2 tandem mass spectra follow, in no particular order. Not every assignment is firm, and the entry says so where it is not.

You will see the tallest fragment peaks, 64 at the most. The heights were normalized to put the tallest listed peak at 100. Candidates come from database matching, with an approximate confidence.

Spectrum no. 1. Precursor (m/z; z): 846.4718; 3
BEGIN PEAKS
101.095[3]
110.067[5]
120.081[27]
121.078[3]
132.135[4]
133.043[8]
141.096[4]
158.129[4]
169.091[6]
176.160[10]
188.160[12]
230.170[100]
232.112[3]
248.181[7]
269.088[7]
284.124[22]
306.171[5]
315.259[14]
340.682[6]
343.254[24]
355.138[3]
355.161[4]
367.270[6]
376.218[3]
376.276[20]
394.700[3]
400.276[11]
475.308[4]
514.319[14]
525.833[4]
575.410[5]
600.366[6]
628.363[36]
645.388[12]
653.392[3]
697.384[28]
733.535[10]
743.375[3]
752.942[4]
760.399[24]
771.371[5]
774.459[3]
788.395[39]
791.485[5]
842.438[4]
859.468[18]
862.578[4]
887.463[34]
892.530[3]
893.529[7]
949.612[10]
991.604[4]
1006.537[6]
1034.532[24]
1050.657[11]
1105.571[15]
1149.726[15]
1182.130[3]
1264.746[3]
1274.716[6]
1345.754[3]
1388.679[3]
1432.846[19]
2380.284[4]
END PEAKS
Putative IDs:
1. [TMT6plex]-K[Acetyl]SALDEIM[Oxidation]EIEEEK[TMT6plex]K[TMT6plex] - 0.45
Ions assigned: 376.276 is y1+, 733.535 is y2+, 367.270 is y2++, 862.578 is y3+, 400.276 is b1+, 1345.754 is y7-NH3+, 230.170 is whole tag

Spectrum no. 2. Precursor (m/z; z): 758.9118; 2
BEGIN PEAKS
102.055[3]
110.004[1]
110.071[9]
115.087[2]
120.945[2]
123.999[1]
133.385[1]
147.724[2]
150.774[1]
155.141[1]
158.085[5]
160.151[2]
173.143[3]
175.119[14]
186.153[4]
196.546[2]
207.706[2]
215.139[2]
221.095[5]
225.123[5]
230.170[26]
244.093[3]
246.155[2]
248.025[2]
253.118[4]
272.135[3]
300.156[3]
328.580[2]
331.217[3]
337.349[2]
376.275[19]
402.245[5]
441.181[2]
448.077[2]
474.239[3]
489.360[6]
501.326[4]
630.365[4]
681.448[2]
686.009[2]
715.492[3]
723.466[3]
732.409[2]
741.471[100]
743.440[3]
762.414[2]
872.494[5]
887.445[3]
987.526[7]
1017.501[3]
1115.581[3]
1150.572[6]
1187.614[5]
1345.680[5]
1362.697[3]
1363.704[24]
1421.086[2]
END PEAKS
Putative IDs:
1. [TMT6plex]-TK[Acetyl]EEINELNR - 0.80
Ions assigned: 175.119 is y1+, 402.245 is y3+, 887.445 is y7+, 331.217 is b1+, 501.326 is b2+, 630.365 is b3+, 872.494 is b5+, 1115.581 is b7+, 272.135 is y2-NH3+, 102.055 is imm. E, 230.170 is whole tag

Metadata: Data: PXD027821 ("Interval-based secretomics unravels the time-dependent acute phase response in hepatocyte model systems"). The analysed material came from Homo sapiens. The study measures time-resolved protein secretion of the hepatocyte cell lines HepG2 and HepaRG after acute-phase stimulation with IL1b or IL6, using short serum-free collection windows over several days. It also tests ADAM and matrix metalloprotease inhibitors, such as TAPI-0, for their effect on cell surface shedding. Samples were multiplexed with TMT labels. Digested with trypsin. Measurements were performed with Q Exactive as the instrument.